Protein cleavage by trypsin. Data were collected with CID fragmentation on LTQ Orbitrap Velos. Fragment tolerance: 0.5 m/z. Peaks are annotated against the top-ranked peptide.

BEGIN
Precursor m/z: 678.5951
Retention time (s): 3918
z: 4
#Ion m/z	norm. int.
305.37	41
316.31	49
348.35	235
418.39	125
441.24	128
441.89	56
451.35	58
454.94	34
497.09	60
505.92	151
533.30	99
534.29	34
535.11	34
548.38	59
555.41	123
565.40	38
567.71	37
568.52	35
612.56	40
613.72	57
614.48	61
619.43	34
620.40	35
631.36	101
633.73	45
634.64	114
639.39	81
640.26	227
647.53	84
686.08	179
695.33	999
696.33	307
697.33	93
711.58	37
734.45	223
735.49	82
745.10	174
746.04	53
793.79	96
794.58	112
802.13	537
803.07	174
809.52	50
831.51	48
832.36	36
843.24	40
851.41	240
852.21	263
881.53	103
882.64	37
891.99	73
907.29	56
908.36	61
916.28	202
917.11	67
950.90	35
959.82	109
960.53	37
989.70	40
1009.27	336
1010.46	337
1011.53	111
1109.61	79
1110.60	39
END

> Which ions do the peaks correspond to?
451.35 (y3 +EM[+15.9949]R), 695.33 (y5 +PM[+15.9949]), 348.35 (y5++), 745.10 (y9++), 802.13 (y10++ +N), 851.41 (y11++ +V), 916.28 (y12++ +E), 989.70 (y13++ +F), 418.39 (b1 +[+304.2054]-L), 533.30 (b2 +D), 620.40 (b3 +S), 734.45 (b4 +N), 881.53 (b5 +F), 1010.46 (b6 +E), 505.92 (b6++), 1109.61 (b7 +V), 555.41 (b7++), 686.08 (b9++ +NF), 959.82 (b11++ +DK[+304.2054]), 1009.27 (b12++ +V), 534.29 (b2 isotope), 696.33 (y5 isotope), 735.49 (b4 isotope), 882.64 (b5 isotope), 1011.53 (b6 isotope), 1110.60 (b7 isotope)

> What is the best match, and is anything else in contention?
[+304.2054]-LDSNFEVNFDK[+304.2054]VPM[+15.9949]EM[+15.9949]R (confidence 0.99)